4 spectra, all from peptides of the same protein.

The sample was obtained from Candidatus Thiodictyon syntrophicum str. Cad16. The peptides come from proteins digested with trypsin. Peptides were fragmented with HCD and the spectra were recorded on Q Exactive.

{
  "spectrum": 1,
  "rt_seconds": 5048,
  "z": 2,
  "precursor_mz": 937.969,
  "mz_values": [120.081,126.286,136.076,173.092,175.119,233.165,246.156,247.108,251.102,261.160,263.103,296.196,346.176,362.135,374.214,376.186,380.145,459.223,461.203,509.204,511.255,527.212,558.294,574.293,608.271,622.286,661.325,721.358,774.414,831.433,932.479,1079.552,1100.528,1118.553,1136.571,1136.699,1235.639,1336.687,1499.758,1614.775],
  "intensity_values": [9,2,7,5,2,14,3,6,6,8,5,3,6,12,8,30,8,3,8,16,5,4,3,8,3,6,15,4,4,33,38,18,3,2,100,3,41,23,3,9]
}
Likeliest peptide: IFDYTVGFTGLSAEQAR [99%]
Fragment annotation: 1136.571 is y11 | 1235.639 is y12 | 932.479 is y9 | 831.433 is y8 | 376.186 is b3 | 1336.687 is y13 | 1079.552 is y10 | 661.325 is y6 | 233.165 is a2 | 362.135 is int DYT-18 | 1614.775 is y15 | 120.081 is Imm-F | 574.293 is y5 | 261.160 is b2 | 374.214 is y3 | 380.145 is int DYT | 136.076 is Imm-Y | 622.286 is b5-18 | 263.103 is int FD | 527.212 is int FDYT | 721.358 is b6-18 | 774.414 is y7 | 246.156 is y2 | 1499.758 is y14 | 1118.553 is y11-18 | 175.119 is y1

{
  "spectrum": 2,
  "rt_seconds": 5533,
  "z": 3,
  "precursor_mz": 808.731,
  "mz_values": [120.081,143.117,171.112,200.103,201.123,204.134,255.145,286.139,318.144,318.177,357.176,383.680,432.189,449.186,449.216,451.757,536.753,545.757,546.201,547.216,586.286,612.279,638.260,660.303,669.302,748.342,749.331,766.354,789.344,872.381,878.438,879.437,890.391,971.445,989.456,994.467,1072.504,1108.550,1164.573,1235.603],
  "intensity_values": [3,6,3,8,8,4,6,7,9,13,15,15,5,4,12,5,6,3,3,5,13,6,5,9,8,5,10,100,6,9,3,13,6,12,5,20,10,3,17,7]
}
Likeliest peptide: AAGMTDIETVTVAGLDIPGYMNGK [99%]
Fragment annotation: 766.354 is y7 | 994.467 is y9 | 1164.573 is y11 | 383.680 is y7(2+) | 357.176 is int AGLD | 318.177 is y3 | 879.437 is y8 | 971.445 is b10-18 | 449.216 is y4 | 1072.504 is b11-18 | 749.331 is y7-17 | 872.381 is b9-18 | 318.144 is int PGY | 660.303 is b7 | 201.123 is int TV | 200.103 is b3 | 669.302 is y6 | 286.139 is int GLD | 1235.603 is y12 | 789.344 is b8 | 612.279 is y5 | 890.391 is b9 | 143.117 is int VA-28 | 432.189 is b5 | 989.456 is b10 | 547.216 is b6 | 204.134 is y2 | 449.186 is int PGYM | 171.112 is int VA

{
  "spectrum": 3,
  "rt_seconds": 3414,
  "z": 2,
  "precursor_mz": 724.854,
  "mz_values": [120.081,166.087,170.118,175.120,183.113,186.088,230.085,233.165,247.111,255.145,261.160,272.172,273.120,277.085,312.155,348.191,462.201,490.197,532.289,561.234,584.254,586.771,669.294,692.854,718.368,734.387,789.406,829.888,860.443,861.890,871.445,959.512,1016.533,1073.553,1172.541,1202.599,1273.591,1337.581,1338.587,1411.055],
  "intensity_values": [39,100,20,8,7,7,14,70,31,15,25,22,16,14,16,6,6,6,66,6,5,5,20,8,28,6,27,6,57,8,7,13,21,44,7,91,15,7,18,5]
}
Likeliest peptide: VM[Oxidation]EGGVAAWPYPR [99%]
Fragment annotation: 1202.599 is y11 | 532.289 is y4 | 860.443 is y7 | 1073.553 is y10 | 247.111 is b2 | 718.368 is y5 | 789.406 is y6 | 272.172 is y2 | 1016.533 is y9 | 312.155 is b3-64 | 255.145 is y2-17 | 277.085 is int M[Oxidation]E | 959.512 is y8 | 175.120 is y1 | 692.854 is precursor-64(2+) | 183.113 is b2-64 | 462.201 is a5 | 490.197 is b5

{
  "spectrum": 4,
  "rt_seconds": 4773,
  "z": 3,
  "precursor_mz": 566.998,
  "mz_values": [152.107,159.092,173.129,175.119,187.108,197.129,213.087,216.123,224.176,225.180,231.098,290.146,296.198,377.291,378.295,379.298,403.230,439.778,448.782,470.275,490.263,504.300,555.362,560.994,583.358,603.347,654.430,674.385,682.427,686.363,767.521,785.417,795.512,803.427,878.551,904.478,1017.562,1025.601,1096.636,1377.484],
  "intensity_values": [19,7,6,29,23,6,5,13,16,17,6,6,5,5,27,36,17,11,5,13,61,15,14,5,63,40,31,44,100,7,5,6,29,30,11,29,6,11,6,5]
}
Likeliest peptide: RIEALVLTEALSIDR [99%]
Fragment annotation: 682.427 is b6 | 583.358 is b5 | 490.263 is y4 | 674.385 is y6 | 603.347 is y5 | 654.430 is a6 | 803.427 is y7 | 795.512 is b7 | 904.478 is y8 | 175.119 is y1 | 403.230 is y3 | 504.300 is b9-18(2+) | 555.362 is a5 | 470.275 is b4 | 878.551 is b8-18 | 1025.601 is b9 | 439.778 is b8-18(2+) | 290.146 is y2 | 1017.562 is y9 | 231.098 is int TE | 1096.636 is b10 | 785.417 is y7-18 | 448.782 is b8(2+) | 560.994 is precursor-18(3+) | 213.087 is int TE-18

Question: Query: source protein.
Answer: Pyridine nucleotide-disulfide oxidoreductase (THSYN_19115, A0A2K8UCQ2).

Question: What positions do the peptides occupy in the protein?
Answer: RIEALVLTEALSIDR (82-96), IFDYTVGFTGLSAEQAR (346-362), AAGMTDIETVTVAGLDIPGYMNGK (363-386), VMEGGVAAWPYPR (553-565).

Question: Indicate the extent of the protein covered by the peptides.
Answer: Of the 567 residues in the protein, the peptides cover 69, or 12%.